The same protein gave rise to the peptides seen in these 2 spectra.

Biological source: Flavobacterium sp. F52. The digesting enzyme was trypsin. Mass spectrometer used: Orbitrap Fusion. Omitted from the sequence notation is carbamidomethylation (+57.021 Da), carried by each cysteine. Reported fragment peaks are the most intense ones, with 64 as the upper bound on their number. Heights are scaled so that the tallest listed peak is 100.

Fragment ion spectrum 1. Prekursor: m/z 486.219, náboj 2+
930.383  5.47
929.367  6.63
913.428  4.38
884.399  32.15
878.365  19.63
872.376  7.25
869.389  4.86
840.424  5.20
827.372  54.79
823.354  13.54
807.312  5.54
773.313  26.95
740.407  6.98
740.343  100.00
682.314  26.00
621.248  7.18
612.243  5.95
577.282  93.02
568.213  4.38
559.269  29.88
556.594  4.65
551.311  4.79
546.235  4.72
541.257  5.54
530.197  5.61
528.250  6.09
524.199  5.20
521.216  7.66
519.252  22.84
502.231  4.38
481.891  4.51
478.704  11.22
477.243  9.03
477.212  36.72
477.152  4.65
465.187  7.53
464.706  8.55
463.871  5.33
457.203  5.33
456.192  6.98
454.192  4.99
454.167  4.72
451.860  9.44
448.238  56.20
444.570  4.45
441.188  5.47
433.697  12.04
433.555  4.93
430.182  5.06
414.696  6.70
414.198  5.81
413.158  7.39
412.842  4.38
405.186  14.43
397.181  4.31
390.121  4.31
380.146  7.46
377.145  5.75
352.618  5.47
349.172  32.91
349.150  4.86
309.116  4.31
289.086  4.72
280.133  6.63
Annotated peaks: 349.172 -> y3 | 377.145 -> b4-H2O | 380.146 -> internal-SYE | 405.186 -> y7-H2O++ | 414.198 -> y7++ | 433.697 -> y8-H2O++ | 448.238 -> y4 | 477.212 -> parent-H2O++ | 524.199 -> b5 | 559.269 -> y5-H2O | 577.282 -> y5 | 740.343 -> y6 | 807.312 -> b8-H2O | 827.372 -> y7 | 884.399 -> y8
ID: SGSYEVSDK
Confidence: confident, 99%

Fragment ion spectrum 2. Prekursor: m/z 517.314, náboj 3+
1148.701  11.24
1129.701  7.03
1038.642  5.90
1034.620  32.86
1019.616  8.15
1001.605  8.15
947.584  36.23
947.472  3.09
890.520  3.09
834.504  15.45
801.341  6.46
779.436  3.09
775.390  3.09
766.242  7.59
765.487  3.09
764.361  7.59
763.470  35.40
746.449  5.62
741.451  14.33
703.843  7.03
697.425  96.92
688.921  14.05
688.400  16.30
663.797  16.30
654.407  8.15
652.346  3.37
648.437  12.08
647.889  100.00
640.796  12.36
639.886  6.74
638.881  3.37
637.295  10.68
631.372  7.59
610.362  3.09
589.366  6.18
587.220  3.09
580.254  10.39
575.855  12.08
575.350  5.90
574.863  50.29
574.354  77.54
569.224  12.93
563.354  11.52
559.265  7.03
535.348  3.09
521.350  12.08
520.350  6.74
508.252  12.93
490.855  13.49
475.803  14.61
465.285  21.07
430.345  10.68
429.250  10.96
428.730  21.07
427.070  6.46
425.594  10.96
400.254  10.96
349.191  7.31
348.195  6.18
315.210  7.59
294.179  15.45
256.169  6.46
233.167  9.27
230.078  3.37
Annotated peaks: 256.169 -> b3 | 294.179 -> y2 | 465.285 -> y8-H2O++ | 520.350 -> y4 | 574.354 -> y10++ | 638.881 -> y11-H2O++ | 647.889 -> y11++ | 648.437 -> y5 | 688.921 -> y12-NH3++ | 697.425 -> y12++ | 746.449 -> y6-NH3 | 763.470 -> y6 | 834.504 -> y7 | 947.584 -> y8 | 1034.620 -> y9 | 1129.701 -> y10-H2O
ID: GVVFISIADKLLFK
Confidence: confident, 99%

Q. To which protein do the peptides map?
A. Chemotaxis protein MotB (motB, A0A1G5FXW6, Flavobacterium anhuiense).

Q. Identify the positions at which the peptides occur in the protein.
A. GVVFISIADKLLFK (139-152), SGSYEVSDK (153-161).

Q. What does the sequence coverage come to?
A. The peptides cover 23 of the 277 residues, i.e. 8%.